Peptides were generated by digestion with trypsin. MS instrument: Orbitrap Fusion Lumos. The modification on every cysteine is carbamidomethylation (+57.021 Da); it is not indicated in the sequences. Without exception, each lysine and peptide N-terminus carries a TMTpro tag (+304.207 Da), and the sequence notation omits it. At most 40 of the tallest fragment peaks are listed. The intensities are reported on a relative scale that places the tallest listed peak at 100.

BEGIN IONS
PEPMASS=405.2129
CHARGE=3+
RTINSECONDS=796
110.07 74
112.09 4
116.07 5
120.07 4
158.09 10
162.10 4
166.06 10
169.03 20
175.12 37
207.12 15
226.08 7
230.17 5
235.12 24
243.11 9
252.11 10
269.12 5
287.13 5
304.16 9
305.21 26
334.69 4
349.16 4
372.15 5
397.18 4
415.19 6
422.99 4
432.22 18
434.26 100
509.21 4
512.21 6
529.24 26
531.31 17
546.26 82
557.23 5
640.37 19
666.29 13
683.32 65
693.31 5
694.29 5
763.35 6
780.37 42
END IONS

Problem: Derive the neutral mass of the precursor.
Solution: The m/z less the proton mass (1.00728), all multiplied by 3, is 1212.617 Da.

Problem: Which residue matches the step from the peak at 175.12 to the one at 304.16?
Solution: A difference of 129.04 is observed; it matches glutamate (E), residue mass 129.04.

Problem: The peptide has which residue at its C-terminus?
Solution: That is arginine (R).

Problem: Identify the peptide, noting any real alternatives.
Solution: EPHNQER (confidence 0.99)

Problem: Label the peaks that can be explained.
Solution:
imm H	110.07
imm R-NH3	112.09
y1-NH3	158.09
y1	175.12
internal-PH-CO	207.12
internal-PH	235.12
internal-NQ	243.11
internal-HN	252.11
y2-NH3	287.13
y2	304.16
whole tag	305.21
b3 2+	334.69
internal-PHN	349.16
internal-NQE	372.15
y3-NH3	415.19
y3	432.22
b1	434.26
internal-HNQE	509.21
y4-NH3	529.24
b2	531.31
y4	546.26
a3	640.37
y5-NH3	666.29
y5	683.32
y6-NH3	763.35
y6	780.37

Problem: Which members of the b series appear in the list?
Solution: b1, b2 and b3.

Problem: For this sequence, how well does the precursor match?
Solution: From the calculated m/z, 405.2130, an error of -0.3 ppm follows.

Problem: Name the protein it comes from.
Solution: Protein ELYS (Ahctf1, Q8CJF7), residues 1627 to 1633.

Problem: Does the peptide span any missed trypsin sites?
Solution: No site was missed.